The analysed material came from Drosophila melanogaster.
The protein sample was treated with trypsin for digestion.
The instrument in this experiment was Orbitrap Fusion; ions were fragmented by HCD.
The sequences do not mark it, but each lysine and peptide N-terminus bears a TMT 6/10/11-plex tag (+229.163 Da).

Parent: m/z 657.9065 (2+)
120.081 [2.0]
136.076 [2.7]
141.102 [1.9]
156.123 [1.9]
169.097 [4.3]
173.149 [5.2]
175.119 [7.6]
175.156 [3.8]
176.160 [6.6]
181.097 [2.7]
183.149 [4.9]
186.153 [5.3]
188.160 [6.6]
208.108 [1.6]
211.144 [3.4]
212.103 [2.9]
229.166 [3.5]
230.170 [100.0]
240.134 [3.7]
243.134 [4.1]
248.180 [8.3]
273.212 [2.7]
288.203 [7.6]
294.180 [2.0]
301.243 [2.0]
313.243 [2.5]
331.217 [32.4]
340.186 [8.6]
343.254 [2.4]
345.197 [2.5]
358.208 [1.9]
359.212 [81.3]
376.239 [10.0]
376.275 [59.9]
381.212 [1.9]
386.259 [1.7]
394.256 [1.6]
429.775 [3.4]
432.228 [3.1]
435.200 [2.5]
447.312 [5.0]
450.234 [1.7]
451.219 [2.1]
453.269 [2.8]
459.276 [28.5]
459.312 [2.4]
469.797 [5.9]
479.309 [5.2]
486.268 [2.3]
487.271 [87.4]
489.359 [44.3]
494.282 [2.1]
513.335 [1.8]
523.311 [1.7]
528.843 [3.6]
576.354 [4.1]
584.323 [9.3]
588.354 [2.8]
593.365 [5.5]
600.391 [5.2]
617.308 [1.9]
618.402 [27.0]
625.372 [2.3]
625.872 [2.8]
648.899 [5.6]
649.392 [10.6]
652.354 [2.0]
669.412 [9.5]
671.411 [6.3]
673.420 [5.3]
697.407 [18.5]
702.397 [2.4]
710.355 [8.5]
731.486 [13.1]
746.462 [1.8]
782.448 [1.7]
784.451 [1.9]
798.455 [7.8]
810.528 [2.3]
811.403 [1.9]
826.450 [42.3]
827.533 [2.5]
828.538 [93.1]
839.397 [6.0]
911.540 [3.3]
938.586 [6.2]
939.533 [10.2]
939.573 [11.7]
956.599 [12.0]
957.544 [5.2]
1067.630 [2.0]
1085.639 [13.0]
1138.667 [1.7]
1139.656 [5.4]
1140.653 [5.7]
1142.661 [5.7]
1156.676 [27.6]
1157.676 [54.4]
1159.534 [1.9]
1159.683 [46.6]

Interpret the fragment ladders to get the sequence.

The neutral mass of the precursor (m/z 657.9065, 2+) is 1313.798 Da.

y-ion series, C-terminus onward, starting at 19.018 (water plus a proton):
y1 376.275: +357.257 = K(+229.16)
y2 489.359: +113.084 = L/I
y3 618.402: +129.043 = E
y4 731.486: +113.084 = L/I
y5 828.538: +97.052 = P
y6 956.599: +128.061 = Q
The last y ion falls 358.21 short of MH+, which corresponds to E with the terminal +229.16

b series, reading in from the N-terminus, initial value a proton (1.007):
b1 359.212: +358.205 = E with the terminal +229.16
b2 487.271: +128.059 = Q
b3 584.323: +97.052 = P
b4 697.407: +113.084 = L/I
b5 826.450: +129.043 = E
b6 939.533: +113.083 = L/I
Whole peptide (MH+, less water) minus the last b ion: 357.26 = K(+229.16)

Matched to EQPLELK, 1313.796 Da calc. Note that the steps do not separate L from I.

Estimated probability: 99%
Identified fragments:
| m/z | ion |
|---|---|
| 376.275 | y1+ |
| 489.359 | y2+ |
| 618.402 | y3+ |
| 731.486 | y4+ |
| 828.538 | y5+ |
| 956.599 | y6+ |
| 359.212 | b1+ |
| 487.271 | b2+ |
| 584.323 | b3+ |
| 697.407 | b4+ |
| 826.450 | b5+ |
| 939.533 | b6+ |
| 600.391 | y3-H2O+ |
| 810.528 | y5-H2O+ |
| 938.586 | y6-H2O+ |
| 939.573 | y6-NH3+ |
| 469.797 | y6-H2O++ |
| 331.217 | a1+ |
| 459.276 | a2+ |
| 669.412 | a4+ |
| 798.455 | a5+ |
| 911.540 | a6+ |
| 648.899 | precursor-H2O++ |
| 649.392 | precursor-NH3++ |
| 183.149 | int. PL-CO |
| 211.144 | int. PL |
| 243.134 | int. LE |
| 340.186 | int. PLE |
| 453.269 | int. PLEL |
| 230.170 | intact tag |